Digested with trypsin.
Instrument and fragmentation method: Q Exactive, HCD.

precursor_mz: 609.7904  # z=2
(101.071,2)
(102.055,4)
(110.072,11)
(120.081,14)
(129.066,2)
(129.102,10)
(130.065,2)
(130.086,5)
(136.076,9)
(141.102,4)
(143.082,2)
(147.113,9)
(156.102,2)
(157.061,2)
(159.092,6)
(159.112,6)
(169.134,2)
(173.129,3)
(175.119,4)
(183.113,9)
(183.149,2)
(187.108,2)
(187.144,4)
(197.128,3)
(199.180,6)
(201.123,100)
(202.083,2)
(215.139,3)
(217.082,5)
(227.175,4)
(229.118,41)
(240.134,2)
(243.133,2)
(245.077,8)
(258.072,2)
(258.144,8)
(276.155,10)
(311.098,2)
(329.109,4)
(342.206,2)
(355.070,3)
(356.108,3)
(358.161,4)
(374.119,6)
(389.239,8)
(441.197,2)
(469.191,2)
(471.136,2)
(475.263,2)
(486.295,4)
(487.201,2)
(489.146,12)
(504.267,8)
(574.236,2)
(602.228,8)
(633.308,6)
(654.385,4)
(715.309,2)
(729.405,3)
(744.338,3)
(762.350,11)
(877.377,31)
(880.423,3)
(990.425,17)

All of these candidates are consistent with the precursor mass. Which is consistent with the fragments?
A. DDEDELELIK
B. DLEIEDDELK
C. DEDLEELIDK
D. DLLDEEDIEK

D, i.e. DLLDEEDIEK. b and y ions that find a matching peak: 1 for A, 6 for B, 3 for C and 10 for D.

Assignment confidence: confident
Peak identities: 147.113 y1+ | 276.155 y2+ | 389.239 y3+ | 504.267 y4+ | 633.308 y5+ | 762.350 y6+ | 877.377 y7+ | 229.118 b2+ | 342.206 b3+ | 715.309 b6+ | 129.102 y1-H2O+ | 130.086 y1-NH3+ | 258.144 y2-H2O+ | 744.338 y6-H2O+ | 201.123 a2+ | 199.180 internal LL-CO | 215.139 internal IE-CO | 217.082 internal DE-CO | 227.175 internal LL | 243.133 internal IE | 245.077 internal DE | 356.108 internal DEE-H2O | 358.161 internal LDE | 374.119 internal DEE | 487.201 internal LDEE | 489.146 internal DEED | 102.055 E immonium